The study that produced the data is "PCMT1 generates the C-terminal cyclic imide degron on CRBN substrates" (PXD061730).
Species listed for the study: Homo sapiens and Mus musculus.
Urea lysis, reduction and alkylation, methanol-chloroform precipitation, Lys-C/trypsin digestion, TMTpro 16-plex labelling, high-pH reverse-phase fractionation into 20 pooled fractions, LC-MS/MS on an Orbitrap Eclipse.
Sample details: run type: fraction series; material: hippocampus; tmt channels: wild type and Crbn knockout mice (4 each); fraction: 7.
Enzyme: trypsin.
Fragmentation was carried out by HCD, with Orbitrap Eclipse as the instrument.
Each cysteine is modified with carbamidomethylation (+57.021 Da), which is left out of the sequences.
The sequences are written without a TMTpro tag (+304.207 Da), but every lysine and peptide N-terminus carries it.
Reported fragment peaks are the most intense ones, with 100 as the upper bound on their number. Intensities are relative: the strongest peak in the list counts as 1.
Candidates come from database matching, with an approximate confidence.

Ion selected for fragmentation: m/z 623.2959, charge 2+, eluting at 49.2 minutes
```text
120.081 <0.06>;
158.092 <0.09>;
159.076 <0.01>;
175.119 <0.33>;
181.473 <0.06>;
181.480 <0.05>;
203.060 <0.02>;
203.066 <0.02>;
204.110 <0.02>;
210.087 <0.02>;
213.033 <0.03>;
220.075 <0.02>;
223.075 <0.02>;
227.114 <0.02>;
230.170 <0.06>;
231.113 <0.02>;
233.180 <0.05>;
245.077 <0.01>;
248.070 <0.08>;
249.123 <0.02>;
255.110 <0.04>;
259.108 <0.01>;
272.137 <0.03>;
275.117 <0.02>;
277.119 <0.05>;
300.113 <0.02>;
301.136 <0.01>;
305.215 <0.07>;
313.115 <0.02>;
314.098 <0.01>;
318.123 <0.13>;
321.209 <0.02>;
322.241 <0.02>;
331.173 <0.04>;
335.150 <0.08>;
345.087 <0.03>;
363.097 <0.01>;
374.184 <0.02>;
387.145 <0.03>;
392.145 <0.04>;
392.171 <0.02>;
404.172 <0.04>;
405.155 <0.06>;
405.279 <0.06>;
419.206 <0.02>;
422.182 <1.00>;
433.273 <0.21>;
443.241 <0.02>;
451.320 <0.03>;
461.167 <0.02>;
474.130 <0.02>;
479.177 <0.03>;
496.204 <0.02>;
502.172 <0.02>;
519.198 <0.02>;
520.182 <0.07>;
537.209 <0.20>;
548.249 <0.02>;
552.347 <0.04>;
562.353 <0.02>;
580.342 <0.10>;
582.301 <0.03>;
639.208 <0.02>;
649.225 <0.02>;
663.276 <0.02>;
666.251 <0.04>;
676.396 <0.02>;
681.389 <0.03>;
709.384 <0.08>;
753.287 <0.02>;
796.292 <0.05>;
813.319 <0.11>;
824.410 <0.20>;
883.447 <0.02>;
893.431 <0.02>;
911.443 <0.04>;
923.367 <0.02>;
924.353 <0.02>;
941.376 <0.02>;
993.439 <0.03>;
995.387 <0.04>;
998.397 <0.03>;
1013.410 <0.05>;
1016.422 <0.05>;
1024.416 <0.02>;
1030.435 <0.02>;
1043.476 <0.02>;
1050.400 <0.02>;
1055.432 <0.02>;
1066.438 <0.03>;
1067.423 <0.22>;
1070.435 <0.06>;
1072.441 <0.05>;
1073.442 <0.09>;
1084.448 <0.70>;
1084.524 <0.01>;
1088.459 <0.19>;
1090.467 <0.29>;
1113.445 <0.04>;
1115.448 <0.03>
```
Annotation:
- 175.12: y1 +R
- 335.15: y2 +C
- 422.18: y3 +S
- 537.21: y4 +D
- 666.25: y5 +E
- 813.32: y6 +F
- 433.27: b1 +Q
- 580.34: b2 +F
- 709.38: b3 +E
- 824.41: b4 +D
- 911.44: b5 +S
- 158.09: y1-NH3
- 318.12: y2-NH3
- 404.17: y3-H2O
- 405.16: y3-NH3
- 519.20: y4-H2O
- 520.18: y4-NH3
- 649.23: y5-NH3
- 796.29: y6-NH3
- 893.43: b5-H2O
- 405.28: a1
- 552.35: a2
- 681.39: a3
- 883.45: a5
- 203.07: int(DS)
- 220.08: int(SC-CO)
- 245.08: int(ED)
- 248.07: int(SC)
- 249.12: int(FE-CO)
- 259.11: int(FE-H2O)
- 277.12: int(FE)
- 345.09: int(DSC-H2O)
- 363.10: int(DSC)
- 392.15: int(FED)
- 479.18: int(FEDS)
- 120.08: immonium F
- 305.22: intact tag
Best match: QFEDSCR - 99%
Modified residues: only the fixed ones
Calculated mass: 1244.5780 Da
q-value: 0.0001
Source protein: Probable phospholipid-transporting ATPase IIA (Atp9a, O70228)
Organism: Mus musculus
Observed mass: 1244.577 Da
Residues the ladder does not order: none